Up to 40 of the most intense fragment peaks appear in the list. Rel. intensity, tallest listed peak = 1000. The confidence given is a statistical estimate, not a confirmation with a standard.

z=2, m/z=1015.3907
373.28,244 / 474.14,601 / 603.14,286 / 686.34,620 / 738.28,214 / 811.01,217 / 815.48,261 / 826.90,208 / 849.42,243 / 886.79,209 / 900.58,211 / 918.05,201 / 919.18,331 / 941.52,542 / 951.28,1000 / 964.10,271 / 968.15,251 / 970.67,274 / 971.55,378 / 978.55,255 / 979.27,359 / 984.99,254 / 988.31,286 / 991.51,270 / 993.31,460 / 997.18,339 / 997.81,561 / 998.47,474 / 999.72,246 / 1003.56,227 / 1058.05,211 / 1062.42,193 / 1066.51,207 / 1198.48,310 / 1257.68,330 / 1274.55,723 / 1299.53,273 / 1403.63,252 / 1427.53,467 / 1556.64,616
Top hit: GGDAPNDEPDTETQEPDNE
Confidence in the match: 0.90
Modifications: none; Formula: C79H116N22O41; Calculated monoisotopic mass: 2028.7668 Da; Precursor mass error: +0.0 ppm; Cleavages seen: 7 of 18; Protein match: Precorrin-4 C(11)-methyltransferase (cobM, A0A6C0UQY8); Position in protein: 261-279; Organism: Haloferax volcanii; Observed mass: 2028.767 Da; Stretches of unproven order: G1-D7, P9-D10, T11-E12, P16-E19
Peak labels:
373.28,244 ? / 474.14,601 y4+ / 603.14,286 y5+ / 686.34,620 ? / 738.28,214 b8-H2O+ / 811.01,217 ? / 815.48,261 ? / 826.90,208 ? / 849.42,243 ? / 886.79,209 ? / 900.58,211 ? / 918.05,201 ? / 919.18,331 ? / 941.52,542 ? / 951.28,1000 ? / 964.10,271 ? / 968.15,251 ? / 970.67,274 ? / 971.55,378 ? / 978.55,255 ? / 979.27,359 ? / 984.99,254 ? / 988.31,286 ? / 991.51,270 ? / 993.31,460 ? / 997.18,339 ? / 997.81,561 ? / 998.47,474 ? / 999.72,246 ? / 1003.56,227 ? / 1058.05,211 ? / 1062.42,193 y9+ / 1066.51,207 ? / 1198.48,310 b12+ / 1257.68,330 ? / 1274.55,723 y11+ / 1299.53,273 b13+ / 1403.63,252 y12+ / 1427.53,467 b14+ / 1556.64,616 b15+

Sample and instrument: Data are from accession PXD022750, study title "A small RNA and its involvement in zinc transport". Species: Haloferax volcanii. Digest: trypsin. Mass spectrometer: LTQ Orbitrap Velos. Fragmentation method: CID. Fragments were measured at unit resolution, so match them within 0.5 m/z.